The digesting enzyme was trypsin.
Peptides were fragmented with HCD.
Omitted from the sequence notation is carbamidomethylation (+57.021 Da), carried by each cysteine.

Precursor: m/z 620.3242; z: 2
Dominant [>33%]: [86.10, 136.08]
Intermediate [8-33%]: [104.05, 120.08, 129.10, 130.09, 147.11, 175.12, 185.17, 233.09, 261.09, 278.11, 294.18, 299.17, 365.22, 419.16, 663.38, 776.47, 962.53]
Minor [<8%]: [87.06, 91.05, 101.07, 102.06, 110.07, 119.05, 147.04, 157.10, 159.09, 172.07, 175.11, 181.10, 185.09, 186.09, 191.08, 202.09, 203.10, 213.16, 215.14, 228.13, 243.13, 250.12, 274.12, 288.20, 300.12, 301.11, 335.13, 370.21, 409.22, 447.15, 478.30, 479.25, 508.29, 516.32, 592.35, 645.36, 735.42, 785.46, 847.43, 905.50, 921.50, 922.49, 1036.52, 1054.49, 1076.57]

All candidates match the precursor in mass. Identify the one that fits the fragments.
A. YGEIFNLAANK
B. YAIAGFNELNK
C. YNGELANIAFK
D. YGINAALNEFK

Answer: C

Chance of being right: 99%
Explained peaks: imm. L/I (86.10), imm. N (87.06), imm. E (102.06), imm. F (120.08), y1-18 (129.10), y1-17 (130.09), imm. Y (136.08), y1 (147.11), internal NG (172.07), internal AN (186.09), internal EL-28 (215.14), internal NI (228.13), internal EL (243.13), a2 (250.12), b2-17 (261.09), b2 (278.11), y2 (294.18), internal LAN (299.17), internal NGE (301.11), b3 (335.13), y3 (365.22), internal ANIA (370.21), b4-17 (447.15), y4 (478.30), y5 (592.35), y6 (663.38), y7 (776.47), y8 (905.50), y9 (962.53), y10 (1076.57)